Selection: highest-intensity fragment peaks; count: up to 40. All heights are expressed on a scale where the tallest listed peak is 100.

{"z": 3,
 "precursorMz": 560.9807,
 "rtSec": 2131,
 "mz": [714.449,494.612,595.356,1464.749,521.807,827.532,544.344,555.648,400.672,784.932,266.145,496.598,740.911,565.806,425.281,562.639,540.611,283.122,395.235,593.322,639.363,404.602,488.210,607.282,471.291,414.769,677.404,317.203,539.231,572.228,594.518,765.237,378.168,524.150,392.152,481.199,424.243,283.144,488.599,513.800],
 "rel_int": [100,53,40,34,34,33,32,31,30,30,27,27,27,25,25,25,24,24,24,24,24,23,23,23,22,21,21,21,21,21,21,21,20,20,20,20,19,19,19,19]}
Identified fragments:
y5: 544.344
y7 +GL: 714.449
y8 +L: 827.532
y9^2+ +N: 471.291
y13^2+: 740.911
Candidate: LSQYFTNLGLTKPAK (very strong, 99%)
Modifications: none
Molecular formula: C78H125N19O22
Calculated mass: 1679.9247 Da
Error: -2.6 ppm
Matched intensity: 20%
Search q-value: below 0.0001
Measured neutral mass: 1679.920 Da

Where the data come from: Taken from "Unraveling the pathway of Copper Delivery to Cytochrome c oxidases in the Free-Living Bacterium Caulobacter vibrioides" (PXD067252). Origin (species): Caulobacter vibrioides NA1000. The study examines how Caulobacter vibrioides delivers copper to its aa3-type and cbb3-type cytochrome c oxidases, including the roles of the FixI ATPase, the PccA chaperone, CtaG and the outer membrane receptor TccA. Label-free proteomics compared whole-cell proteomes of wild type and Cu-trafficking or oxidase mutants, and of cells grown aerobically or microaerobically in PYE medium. Conditions of this sample: strain: NA1000; material: whole cells. Proteolysis was carried out with trypsin. The spectra were recorded on timsTOF Pro.